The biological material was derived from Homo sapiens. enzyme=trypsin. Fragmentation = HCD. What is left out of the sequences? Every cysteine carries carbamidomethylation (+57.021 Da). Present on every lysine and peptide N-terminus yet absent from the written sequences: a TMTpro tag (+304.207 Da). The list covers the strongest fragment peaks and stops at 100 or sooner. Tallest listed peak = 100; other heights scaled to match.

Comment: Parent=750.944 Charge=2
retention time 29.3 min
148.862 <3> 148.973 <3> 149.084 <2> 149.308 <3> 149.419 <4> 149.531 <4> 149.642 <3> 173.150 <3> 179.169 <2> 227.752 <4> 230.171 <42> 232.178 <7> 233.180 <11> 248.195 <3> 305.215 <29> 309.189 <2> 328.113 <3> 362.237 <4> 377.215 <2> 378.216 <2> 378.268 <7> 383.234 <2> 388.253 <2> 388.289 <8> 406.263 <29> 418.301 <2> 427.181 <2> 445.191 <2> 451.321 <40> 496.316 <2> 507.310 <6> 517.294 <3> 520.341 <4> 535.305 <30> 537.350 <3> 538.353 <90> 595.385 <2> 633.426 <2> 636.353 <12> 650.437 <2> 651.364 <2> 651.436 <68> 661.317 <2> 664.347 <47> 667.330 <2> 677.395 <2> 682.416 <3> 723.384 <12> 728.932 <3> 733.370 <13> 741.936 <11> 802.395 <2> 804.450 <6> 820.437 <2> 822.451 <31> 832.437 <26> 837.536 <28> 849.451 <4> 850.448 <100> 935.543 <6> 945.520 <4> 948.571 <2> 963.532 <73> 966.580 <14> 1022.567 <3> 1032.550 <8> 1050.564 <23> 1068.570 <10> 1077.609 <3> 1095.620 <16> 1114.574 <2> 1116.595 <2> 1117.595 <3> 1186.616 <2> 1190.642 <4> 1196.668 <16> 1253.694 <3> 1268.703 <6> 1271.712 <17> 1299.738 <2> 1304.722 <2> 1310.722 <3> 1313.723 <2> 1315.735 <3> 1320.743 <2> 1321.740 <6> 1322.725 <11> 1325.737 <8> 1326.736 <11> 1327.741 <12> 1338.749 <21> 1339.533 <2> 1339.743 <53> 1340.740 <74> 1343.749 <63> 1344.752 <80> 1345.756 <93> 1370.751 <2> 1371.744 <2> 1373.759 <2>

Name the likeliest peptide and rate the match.
TEESVISK (prob. 99%)

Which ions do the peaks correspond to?
451.32 (y1), 538.35 (y2), 651.44 (y3), 837.54 (y5), 966.58 (y6), 1095.62 (y7), 406.26 (b1), 535.31 (b2), 664.35 (b3), 850.45 (b5), 963.53 (b6), 1050.56 (b7), 520.34 (y2-H2O), 633.43 (y3-H2O), 948.57 (y6-H2O), 1077.61 (y7-H2O), 517.29 (b2-H2O), 733.37 (b4-H2O), 832.44 (b5-H2O), 945.52 (b6-H2O), 1032.55 (b7-H2O), 378.27 (a1), 507.31 (a2), 636.35 (a3), 822.45 (a5), 935.54 (a6), 1022.57 (a7), 741.94 (precursor-H2O^2), 445.19 (int(EESV)), 305.22 (tag ion)

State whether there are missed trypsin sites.
None present.

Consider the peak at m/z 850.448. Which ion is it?
That peak, m/z 850.448, is b5: the first 5 residues (TEESV), charge 1+.